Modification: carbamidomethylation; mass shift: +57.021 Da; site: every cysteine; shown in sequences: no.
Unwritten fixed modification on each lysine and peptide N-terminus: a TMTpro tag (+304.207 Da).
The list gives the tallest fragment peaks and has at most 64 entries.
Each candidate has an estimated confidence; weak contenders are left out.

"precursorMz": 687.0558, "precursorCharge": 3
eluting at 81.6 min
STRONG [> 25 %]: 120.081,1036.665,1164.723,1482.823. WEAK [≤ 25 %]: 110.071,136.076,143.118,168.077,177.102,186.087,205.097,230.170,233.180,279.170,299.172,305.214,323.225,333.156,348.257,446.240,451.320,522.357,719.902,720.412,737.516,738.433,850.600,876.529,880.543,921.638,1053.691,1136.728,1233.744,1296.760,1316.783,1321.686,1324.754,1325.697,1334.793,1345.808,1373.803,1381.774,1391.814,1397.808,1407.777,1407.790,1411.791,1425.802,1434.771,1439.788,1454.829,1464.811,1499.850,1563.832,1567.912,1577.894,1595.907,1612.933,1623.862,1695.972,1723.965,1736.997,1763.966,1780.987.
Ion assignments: 120.081 (immonium F) | 177.102 (internal GF-CO) | 186.087 (internal QG) | 205.097 (internal GF) | 279.170 (y(2)) | 299.172 (internal GLQ) | 305.214 (cleaved tag) | 333.156 (internal QGF) | 446.240 (y(4)-H2O) | 737.516 (b(1)) | 850.600 (b(2)) | 921.638 (b(3)) | 1036.665 (b(4)) | 1136.728 (a(5)) | 1164.723 (b(5)) | 1296.760 (a(6)) | 1324.754 (b(6)) | 1397.808 (a(7)) | 1407.790 (b(7)-H2O) | 1425.802 (b(7)) | 1454.829 (a(8)) | 1464.811 (b(8)-H2O) | 1482.823 (b(8)) | 1567.912 (a(9)) | 1577.894 (b(9)-H2O) | 1595.907 (b(9)) | 1695.972 (a(10)) | 1723.965 (b(10)) | 1763.966 (b(11)-NH3) | 1780.987 (b(11))
Proposed sequence: KLADQCTGLQGFL (prob. 0.99)
Mods: only the fixed ones
Chemical formula: C79[13C]14H153N19[15N]4O26S
Matched intensity: 79%
Bonds covered: 11 of 12
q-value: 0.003
Neutral mass: 2058.146 Da
Order not shown by the fragments: F12-L13

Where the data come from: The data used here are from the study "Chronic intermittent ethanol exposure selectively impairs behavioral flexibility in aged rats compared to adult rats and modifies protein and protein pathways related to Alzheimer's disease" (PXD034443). The sample analysed here came from Rattus norvegicus. Experimental condition: material: hippocampus; time: aged (70 weeks old at start); tmt mix: ethanol gavage and water gavage rats; fraction: 11. Digested with trypsin. Analysis was carried out on Q Exactive HF.